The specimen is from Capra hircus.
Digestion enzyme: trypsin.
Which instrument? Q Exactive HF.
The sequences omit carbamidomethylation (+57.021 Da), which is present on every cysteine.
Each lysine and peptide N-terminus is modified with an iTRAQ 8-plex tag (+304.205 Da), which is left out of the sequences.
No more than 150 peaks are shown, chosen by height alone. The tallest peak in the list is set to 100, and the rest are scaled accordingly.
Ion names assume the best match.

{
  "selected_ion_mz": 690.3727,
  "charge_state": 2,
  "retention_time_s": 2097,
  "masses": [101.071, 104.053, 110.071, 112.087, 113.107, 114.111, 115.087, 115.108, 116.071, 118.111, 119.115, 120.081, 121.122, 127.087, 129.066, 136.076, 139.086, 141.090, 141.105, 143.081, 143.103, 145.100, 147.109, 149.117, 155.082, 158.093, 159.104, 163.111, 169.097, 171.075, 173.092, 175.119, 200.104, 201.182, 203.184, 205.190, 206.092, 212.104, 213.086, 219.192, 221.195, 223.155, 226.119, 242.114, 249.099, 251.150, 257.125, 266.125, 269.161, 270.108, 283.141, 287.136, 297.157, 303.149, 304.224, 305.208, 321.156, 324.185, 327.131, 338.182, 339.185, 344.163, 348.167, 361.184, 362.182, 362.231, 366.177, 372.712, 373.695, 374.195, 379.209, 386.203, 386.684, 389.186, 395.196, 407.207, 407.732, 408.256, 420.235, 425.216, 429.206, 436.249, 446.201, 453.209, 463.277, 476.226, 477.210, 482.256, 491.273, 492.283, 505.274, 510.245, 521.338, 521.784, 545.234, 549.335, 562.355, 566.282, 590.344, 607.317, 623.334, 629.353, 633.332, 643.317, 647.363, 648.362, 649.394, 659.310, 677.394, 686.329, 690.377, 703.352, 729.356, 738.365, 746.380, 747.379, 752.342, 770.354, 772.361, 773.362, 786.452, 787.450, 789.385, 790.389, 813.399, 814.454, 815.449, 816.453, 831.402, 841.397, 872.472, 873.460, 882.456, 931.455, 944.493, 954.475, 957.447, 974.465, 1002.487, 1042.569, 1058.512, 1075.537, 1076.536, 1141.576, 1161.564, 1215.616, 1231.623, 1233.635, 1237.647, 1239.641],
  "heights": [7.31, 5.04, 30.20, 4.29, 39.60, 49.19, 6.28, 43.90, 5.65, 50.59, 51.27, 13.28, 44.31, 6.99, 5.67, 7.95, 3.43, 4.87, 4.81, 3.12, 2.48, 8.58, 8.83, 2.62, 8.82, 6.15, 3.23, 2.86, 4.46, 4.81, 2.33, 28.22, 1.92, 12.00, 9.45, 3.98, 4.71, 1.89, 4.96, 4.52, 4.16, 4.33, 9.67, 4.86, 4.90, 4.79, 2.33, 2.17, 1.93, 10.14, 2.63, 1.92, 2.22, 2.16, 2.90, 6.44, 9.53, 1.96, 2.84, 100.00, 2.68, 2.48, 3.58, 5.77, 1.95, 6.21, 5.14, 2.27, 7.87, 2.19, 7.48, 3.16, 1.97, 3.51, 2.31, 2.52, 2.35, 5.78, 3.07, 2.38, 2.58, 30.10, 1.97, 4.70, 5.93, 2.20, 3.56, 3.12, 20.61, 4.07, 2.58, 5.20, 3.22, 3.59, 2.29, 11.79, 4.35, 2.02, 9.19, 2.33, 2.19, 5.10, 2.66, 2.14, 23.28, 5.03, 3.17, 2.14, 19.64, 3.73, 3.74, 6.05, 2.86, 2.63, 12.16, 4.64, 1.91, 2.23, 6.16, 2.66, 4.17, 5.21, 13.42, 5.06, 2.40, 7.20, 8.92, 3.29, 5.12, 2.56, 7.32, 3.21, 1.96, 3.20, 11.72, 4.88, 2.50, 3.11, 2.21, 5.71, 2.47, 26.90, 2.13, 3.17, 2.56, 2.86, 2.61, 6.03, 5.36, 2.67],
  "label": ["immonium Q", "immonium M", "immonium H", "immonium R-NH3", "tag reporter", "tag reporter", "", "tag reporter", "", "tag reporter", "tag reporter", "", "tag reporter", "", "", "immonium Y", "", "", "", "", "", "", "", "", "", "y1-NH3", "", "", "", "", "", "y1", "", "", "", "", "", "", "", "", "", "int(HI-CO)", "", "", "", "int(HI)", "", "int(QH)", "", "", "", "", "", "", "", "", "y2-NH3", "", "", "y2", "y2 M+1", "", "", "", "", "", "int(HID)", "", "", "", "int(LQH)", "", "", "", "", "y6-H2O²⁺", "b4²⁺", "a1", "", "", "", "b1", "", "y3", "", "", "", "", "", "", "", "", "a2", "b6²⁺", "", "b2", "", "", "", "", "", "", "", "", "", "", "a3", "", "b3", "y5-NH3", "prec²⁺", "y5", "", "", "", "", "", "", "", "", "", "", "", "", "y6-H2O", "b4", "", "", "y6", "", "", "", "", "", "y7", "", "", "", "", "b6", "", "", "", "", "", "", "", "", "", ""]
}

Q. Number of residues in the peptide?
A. A total of 8 residues.

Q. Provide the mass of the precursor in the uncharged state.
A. 1378.731 Da [(m/z − 1.00728) × 2].

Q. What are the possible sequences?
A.
1. MLQHIDYR - 99%

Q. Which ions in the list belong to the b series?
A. b1, b2, b3, b4 and b6.